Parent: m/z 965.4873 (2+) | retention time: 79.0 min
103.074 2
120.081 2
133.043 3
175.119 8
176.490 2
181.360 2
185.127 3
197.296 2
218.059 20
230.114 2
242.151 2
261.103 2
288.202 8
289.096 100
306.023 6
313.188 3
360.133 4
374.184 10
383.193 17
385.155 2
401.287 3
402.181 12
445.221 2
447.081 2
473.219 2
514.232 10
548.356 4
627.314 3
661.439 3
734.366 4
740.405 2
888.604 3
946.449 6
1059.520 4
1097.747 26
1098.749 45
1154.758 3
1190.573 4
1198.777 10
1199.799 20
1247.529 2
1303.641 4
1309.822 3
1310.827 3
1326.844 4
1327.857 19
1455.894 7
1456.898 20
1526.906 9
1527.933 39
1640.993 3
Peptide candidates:
* (+26.02)-ELNMIIMLPDETTDLR, toss-up
Neutral mass: 1928.960 Da
Peak annotations:
  175.119 y1
  288.202 y2
  383.193 b3
  514.232 b4
  627.314 b5
  734.366 y6
  740.405 b6
  946.449 y8
  1059.520 y9
  1190.573 y10
  1303.641 y11

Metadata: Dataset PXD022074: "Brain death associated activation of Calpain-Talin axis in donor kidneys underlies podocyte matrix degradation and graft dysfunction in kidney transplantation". Species sampled: Homo sapiens. Sample details: run type: fraction series; material: kidney cortex biopsy, pooled; fraction: gel slice 16. The sample was digested using trypsin. The instrument was Q Exactive HF.